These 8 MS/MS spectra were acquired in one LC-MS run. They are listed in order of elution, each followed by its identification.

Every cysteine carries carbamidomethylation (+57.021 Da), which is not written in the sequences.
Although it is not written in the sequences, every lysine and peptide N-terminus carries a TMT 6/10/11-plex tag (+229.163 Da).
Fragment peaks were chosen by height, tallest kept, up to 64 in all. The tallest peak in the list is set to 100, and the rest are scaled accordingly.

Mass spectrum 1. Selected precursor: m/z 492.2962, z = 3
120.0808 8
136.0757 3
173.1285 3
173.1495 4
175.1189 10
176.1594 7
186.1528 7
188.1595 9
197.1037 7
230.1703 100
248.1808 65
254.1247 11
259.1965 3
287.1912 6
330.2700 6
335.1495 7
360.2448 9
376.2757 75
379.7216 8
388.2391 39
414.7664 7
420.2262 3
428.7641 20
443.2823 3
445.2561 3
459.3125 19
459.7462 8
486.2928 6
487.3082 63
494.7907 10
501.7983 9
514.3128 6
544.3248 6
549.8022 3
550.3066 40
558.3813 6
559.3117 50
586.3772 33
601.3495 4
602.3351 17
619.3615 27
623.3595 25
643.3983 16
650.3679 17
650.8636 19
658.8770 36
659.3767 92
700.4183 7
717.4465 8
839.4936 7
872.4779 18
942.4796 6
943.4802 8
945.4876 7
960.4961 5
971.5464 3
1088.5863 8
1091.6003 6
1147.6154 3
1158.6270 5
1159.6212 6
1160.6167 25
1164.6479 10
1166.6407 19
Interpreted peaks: {"376.28": "y1 +K", "619.36": "y3 +QD", "445.26": "y6²⁺ +GGR", "494.79": "y7²⁺ +V", "544.32": "y8²⁺ +V", "287.19": "b1 +G", "388.24": "b2 +T", "487.31": "b3 +V", "586.38": "b4 +V", "643.40": "b5 +G", "700.42": "b6 +G", "428.76": "b7²⁺ +R", "550.31": "b9²⁺ +QD", "601.35": "y3-H2O", "602.34": "y3-NH3", "379.72": "y4-NH3²⁺", "872.48": "y6-NH3", "971.55": "y7-NH3", "839.49": "b7-NH3", "259.20": "a1", "360.24": "a2", "459.31": "a3", "558.38": "a4", "486.29": "p-H2O³⁺", "230.17": "intact tag"}
Candidate: GTVVGGRQDK
Estimated probability: 0.99

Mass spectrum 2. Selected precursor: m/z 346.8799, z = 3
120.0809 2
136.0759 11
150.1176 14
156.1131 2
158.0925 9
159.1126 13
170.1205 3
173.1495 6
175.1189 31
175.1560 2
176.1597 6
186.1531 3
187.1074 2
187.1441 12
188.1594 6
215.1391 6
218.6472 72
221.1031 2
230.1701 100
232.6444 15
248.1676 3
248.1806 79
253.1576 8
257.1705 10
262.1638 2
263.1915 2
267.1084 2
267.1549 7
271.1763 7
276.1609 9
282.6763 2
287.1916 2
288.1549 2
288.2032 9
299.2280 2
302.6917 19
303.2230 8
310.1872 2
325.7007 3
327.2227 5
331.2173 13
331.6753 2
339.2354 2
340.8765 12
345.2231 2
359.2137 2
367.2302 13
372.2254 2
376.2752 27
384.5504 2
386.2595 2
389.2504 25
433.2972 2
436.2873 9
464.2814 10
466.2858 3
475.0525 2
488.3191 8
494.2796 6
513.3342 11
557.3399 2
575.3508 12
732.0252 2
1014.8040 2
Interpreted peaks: {"175.12": "y1 +R", "288.20": "y2 +L", "389.25": "y3 +T", "488.32": "y4 +V", "575.35": "y5 +S", "327.22": "b1 +P", "464.28": "b2 +H", "232.64": "b2²⁺", "276.16": "b3²⁺ +S", "158.09": "y1-NH3", "271.18": "y2-NH3", "372.23": "y3-NH3", "557.34": "y5-H2O", "267.15": "b3-H2O²⁺", "299.23": "a1", "436.29": "a2", "340.88": "p-H2O³⁺", "288.15": "SVT internal", "230.17": "intact tag"}
Candidate: PHSVTLR
Estimated probability: 0.99

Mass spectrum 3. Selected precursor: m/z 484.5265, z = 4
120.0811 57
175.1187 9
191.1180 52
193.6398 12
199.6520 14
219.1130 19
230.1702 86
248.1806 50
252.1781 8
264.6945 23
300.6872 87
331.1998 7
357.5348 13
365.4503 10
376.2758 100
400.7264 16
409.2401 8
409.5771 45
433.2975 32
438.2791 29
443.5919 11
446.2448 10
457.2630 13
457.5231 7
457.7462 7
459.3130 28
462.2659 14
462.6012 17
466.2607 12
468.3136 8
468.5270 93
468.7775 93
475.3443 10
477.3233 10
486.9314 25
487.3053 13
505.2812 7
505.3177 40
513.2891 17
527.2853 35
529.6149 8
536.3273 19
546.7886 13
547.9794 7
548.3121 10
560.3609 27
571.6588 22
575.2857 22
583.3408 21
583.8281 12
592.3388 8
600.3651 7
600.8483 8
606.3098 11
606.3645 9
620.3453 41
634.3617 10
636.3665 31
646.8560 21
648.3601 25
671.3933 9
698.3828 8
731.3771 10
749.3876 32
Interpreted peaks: {"376.28": "y1 +K", "193.64": "b1²⁺ +R", "600.37": "b3 +VD", "300.69": "b3²⁺", "400.73": "b5²⁺ +AE", "457.75": "b6²⁺ +N", "357.53": "b7³⁺ +R", "592.34": "b8²⁺ +L", "459.31": "y2-CH4SO", "560.36": "y3-CH4SO", "468.31": "b2-NH3", "583.34": "b3-NH3", "527.29": "b7-NH3²⁺", "583.83": "b8-NH3²⁺", "698.38": "b10-NH3²⁺", "468.53": "p-CH4SO⁴⁺", "230.17": "intact tag", "468.78": "p-CH4SO⁴⁺ isotope"}
Candidate: RVDAENRLQTM(+15.99)K
Estimated probability: 0.99

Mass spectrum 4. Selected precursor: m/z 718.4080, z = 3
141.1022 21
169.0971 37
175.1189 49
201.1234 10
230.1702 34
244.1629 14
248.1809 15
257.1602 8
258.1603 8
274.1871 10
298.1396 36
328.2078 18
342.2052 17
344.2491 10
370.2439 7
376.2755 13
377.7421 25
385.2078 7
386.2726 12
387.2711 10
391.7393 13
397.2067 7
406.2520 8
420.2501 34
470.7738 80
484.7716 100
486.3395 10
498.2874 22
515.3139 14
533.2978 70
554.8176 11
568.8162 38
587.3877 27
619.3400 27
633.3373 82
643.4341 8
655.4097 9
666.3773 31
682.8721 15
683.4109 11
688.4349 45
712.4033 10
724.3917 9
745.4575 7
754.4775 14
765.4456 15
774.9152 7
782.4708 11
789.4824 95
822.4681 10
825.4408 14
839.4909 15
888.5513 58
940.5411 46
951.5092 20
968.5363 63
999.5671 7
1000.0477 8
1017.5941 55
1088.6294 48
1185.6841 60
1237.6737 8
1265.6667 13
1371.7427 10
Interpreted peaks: {"175.12": "y1 +R", "274.19": "y2 +V", "387.27": "y3 +L", "486.34": "y4 +V", "587.39": "y5 +T", "688.43": "y6 +T", "789.48": "y7 +T", "888.55": "y8 +V", "1017.59": "y9 +E", "1088.63": "y10 +A", "1185.68": "y11 +P", "1371.74": "y13 +GE", "386.27": "b1 +R", "515.31": "b2 +E", "258.16": "b2²⁺", "342.21": "b4²⁺ +PA", "782.47": "b5 +V", "391.74": "b5²⁺", "839.49": "b6 +G", "420.25": "b6²⁺", "968.54": "b7 +E", "484.77": "b7²⁺", "533.30": "b8²⁺ +P", "568.82": "b9²⁺ +A", "1265.67": "b10 +E", "633.34": "b10²⁺", "682.87": "b11²⁺ +V", "257.16": "y2-NH3", "370.24": "y3-NH3", "498.29": "b2-NH3", "666.38": "b4-NH3", "765.45": "b5-NH3", "822.47": "b6-NH3", "951.51": "b7-NH3", "724.39": "b12-H2O²⁺", "774.92": "b13-H2O²⁺", "825.44": "b14-H2O²⁺", "754.48": "a5", "940.54": "a7", "1237.67": "a10", "712.40": "p-H2O³⁺", "141.10": "PA-CO internal", "169.10": "PA internal", "201.12": "VT internal", "298.14": "EPA internal", "397.21": "EPAV internal", "230.17": "intact tag"}
Candidate: REPAVGEPAEVTTTVLVR
Estimated probability: 0.99

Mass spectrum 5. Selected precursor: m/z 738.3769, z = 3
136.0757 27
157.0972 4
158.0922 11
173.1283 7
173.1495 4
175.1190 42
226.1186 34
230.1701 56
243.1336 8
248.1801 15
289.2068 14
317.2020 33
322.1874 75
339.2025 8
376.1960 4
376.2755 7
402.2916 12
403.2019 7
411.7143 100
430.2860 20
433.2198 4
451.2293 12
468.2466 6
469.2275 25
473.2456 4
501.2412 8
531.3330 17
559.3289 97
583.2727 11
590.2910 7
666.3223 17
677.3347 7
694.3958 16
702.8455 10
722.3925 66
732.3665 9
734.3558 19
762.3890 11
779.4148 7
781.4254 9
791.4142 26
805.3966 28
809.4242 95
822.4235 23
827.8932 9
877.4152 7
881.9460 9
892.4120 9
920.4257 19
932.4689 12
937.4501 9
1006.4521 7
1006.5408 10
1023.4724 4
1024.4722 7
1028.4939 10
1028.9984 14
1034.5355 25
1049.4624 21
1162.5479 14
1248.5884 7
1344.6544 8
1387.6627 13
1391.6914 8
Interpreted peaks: {"175.12": "y1 +R", "322.19": "y2 +F", "451.23": "y3 +E", "226.12": "y3²⁺", "376.20": "y6²⁺ +GSR", "822.42": "y7 +A", "411.71": "y7²⁺", "937.45": "y8 +D", "469.23": "y8²⁺", "590.29": "y10²⁺ +LE", "702.85": "y12²⁺ +PQ", "827.89": "y14²⁺ +YS", "892.41": "y15²⁺ +E", "317.20": "b1 +S", "430.29": "b2 +I", "559.33": "b3 +E", "722.39": "b4 +Y", "809.42": "b5 +S", "1034.54": "b7 +PQ", "1391.69": "b10 +LED", "881.95": "b14²⁺", "158.09": "y1-NH3", "433.22": "y3-H2O", "677.33": "y5-NH3", "734.36": "y6-NH3", "805.40": "y7-NH3", "403.20": "y7-NH3²⁺", "920.43": "y8-NH3", "1049.46": "y9-NH3", "1162.55": "y10-NH3", "1387.66": "y12-NH3", "791.41": "b5-H2O", "289.21": "a1", "402.29": "a2", "531.33": "a3", "694.40": "a4", "781.43": "a5", "1006.54": "a7", "732.37": "p-H2O³⁺", "243.13": "IE internal", "339.20": "PQL internal", "468.25": "PQLE internal", "583.27": "PQLED internal", "136.08": "immonium Y", "230.17": "intact tag"}
Candidate: SIEYSPQLEDAGSREFR
Estimated probability: 0.90

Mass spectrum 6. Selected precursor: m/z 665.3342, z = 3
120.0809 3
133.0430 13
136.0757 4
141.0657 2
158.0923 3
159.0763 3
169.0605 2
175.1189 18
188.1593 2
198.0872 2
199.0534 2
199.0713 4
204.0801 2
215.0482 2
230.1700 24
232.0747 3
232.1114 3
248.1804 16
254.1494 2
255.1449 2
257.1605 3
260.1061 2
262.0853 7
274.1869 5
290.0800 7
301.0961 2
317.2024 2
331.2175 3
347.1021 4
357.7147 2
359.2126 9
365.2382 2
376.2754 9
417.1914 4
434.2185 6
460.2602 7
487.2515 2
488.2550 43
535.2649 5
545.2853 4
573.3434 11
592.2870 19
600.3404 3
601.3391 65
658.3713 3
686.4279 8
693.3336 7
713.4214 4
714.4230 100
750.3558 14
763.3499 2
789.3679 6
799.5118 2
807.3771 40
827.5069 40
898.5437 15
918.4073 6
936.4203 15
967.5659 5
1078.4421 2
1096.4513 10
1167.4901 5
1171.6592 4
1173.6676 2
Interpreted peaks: {"175.12": "y1 +R", "274.19": "y2 +V", "434.22": "y3 +C", "535.26": "y4 +T", "592.29": "y5 +G", "693.33": "y6 +T", "750.36": "y7 +G", "807.38": "y8 +G", "936.42": "y9 +E", "1096.45": "y10 +C", "1167.49": "y11 +A", "359.21": "b1 +E", "488.26": "b2 +E", "601.34": "b3 +I", "714.42": "b4 +L", "827.51": "b5 +L", "898.54": "b6 +A", "158.09": "y1-NH3", "257.16": "y2-NH3", "417.19": "y3-NH3", "789.37": "y8-H2O", "918.41": "y9-H2O", "1078.44": "y10-H2O", "331.22": "a1", "460.26": "a2", "573.34": "a3", "686.43": "a4", "799.51": "a5", "141.07": "GT-H2O internal", "159.08": "GT internal", "204.08": "AC-CO internal", "232.07": "AC internal", "232.11": "CV-CO internal", "260.11": "CV internal", "262.09": "TC internal", "290.08": "CE internal", "347.10": "CEG internal", "133.04": "immonium C(cam)", "230.17": "intact tag"}
Candidate: EEILLACEGGTGTCVR
Estimated probability: 0.99

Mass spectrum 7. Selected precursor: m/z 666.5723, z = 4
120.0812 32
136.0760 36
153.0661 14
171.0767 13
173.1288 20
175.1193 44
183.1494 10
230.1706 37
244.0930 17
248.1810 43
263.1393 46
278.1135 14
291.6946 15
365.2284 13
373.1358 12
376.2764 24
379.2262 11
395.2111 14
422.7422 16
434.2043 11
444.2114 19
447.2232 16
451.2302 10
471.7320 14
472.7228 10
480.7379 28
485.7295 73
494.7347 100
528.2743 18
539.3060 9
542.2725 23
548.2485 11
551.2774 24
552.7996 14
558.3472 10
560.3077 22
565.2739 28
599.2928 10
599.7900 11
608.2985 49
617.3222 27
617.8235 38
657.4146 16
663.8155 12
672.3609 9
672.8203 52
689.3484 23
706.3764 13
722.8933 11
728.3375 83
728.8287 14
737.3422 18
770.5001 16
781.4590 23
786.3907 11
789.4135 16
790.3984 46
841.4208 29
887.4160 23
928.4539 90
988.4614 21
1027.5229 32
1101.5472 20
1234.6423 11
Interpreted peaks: {"175.12": "y1 +R", "451.23": "y3 +FE", "565.27": "y4 +N", "728.34": "y5 +Y", "841.42": "y6 +L", "928.45": "y7 +S", "1027.52": "y8 +V", "447.22": "b2 +GC", "560.31": "b3 +I", "689.35": "b4 +E", "434.20": "y3-NH3", "548.25": "y4-NH3", "887.42": "b6-CH4SO", "988.46": "b7-CH4SO", "1101.55": "b8-CH4SO", "373.14": "NEE internal", "444.21": "DTLN internal", "120.08": "immonium F", "136.08": "immonium Y", "230.17": "intact tag"}
Candidate: GCIEM(+15.99)DTLNEEVVSLYNFER
Estimated probability: 0.90

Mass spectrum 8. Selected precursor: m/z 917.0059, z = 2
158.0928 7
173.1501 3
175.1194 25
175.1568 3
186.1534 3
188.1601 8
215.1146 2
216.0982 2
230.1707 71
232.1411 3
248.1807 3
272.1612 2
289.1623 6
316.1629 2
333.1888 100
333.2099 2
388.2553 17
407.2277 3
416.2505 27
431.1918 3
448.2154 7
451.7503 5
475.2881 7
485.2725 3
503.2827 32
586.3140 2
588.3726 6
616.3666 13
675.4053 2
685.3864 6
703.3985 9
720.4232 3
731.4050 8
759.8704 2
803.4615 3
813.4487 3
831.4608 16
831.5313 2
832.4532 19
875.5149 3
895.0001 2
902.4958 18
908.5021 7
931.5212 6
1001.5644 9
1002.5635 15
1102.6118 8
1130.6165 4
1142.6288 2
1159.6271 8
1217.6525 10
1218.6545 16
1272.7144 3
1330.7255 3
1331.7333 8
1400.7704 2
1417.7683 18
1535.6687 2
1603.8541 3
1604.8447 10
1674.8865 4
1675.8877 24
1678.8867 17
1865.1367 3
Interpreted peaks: {"175.12": "y1 +R", "232.14": "y2 +G", "333.19": "y3 +T", "448.22": "y4 +D", "731.41": "y7 +GLI", "832.45": "y8 +T", "931.52": "y9 +V", "1002.56": "y10 +A", "1130.62": "y11 +Q", "1217.65": "y12 +S", "1330.73": "y13 +L", "1417.77": "y14 +S", "416.25": "b1 +W", "503.28": "b2 +S", "616.37": "b3 +L", "703.40": "b4 +S", "831.46": "b5 +Q", "902.50": "b6 +A", "1001.56": "b7 +V", "1102.61": "b8 +T", "1159.63": "b9 +G", "1272.71": "b10 +L", "158.09": "y1-NH3", "215.11": "y2-NH3", "316.16": "y3-NH3", "431.19": "y4-NH3", "485.27": "b2-H2O", "685.39": "b4-H2O", "813.45": "b5-H2O", "388.26": "a1", "475.29": "a2", "588.37": "a3", "675.41": "a4", "803.46": "a5", "908.50": "p-NH3²⁺", "216.10": "SQ internal", "272.16": "AVT internal", "230.17": "intact tag"}
Candidate: WSLSQAVTGLIDTGR
Estimated probability: 0.99

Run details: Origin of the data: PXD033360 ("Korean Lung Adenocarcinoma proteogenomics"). Taxonomy: Homo sapiens. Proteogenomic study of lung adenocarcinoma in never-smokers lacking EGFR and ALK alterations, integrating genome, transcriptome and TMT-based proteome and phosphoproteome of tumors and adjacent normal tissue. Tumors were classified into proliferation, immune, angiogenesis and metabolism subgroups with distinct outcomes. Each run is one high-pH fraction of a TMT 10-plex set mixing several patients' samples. Experimental condition: material: lung tissue; clinical group: never-smoker lung adenocarcinoma without EGFR or ALK alteration; extract: tryptic peptides, high-pH reversed-phase fraction, global proteome; fraction: 22. Proteins were subjected to digestion with trypsin. Measured on Q Exactive (HCD).